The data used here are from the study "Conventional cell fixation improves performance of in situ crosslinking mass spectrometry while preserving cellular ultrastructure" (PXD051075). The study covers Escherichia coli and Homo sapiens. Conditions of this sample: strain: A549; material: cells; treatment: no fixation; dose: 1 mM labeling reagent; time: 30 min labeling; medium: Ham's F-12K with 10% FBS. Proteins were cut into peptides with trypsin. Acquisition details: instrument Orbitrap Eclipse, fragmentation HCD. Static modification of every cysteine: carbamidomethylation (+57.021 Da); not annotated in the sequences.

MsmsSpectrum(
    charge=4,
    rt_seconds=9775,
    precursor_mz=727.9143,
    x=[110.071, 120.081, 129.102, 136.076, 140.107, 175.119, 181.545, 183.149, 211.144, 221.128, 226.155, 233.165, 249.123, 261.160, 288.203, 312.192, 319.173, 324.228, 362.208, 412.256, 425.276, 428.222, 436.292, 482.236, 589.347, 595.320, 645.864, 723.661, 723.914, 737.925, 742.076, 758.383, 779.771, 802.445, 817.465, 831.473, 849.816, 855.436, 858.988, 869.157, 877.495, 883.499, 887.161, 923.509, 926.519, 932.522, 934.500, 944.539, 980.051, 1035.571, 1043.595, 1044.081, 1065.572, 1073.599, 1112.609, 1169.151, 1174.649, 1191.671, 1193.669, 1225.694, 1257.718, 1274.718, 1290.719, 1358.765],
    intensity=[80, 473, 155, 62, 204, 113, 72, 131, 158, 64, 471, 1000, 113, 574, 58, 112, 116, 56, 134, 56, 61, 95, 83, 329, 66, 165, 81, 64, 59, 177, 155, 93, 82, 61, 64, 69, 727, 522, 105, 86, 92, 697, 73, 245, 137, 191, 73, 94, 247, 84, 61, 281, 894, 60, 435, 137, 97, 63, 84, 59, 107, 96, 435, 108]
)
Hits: {"IFTPLLHQIELEK(prop)PKPIPYIYGSR": 0.90}
Modifications: propionylation on K13
Calculated mass: 2907.6262 Da
Backbone bonds with an ion: 21 of 23
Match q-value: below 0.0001
Source protein: Glucose-6-phosphate 1-dehydrogenase (G6PD, P11413)
Taxon: Homo sapiens
Measured neutral mass: 2907.628 Da
Labelled peaks:
110.07,immonium H
120.08,immonium F
136.08,immonium Y
175.12,y1
183.15,internal PL-CO
211.14,internal PL
221.13,internal FT-CO
226.16,internal PK
233.17,a2
249.12,internal FT
261.16,b2
312.19,internal TPL
319.17,y3
324.23,internal PLL
362.21,b3
425.28,internal TPLL
428.22,y7(2+)
436.29,internal PKPI
482.24,y4
589.35,internal PLLHQ
595.32,y5
645.86,y11(2+)
723.66,precursor-NH3(4+)
723.91,precursor-NH3(4+)+i
737.93,y12(2+)
742.08,y18(3+)
758.38,y6
779.77,y19(3+)
802.45,y13(2+)
817.47,y20(3+)
849.82,y21(3+)
855.44,y7
858.99,y14(2+)
883.50,y22(3+)
923.51,y15(2+)
932.52,y23(3+)
980.05,y16(2+)
1035.57,y17-NH3(2+)
1044.08,y17(2+)
1065.57,y9
1112.61,y18(2+)
1169.15,y19(2+)
1193.67,y10
1225.69,y20(2+)
1290.72,y11
1358.77,b23-H2O(2+)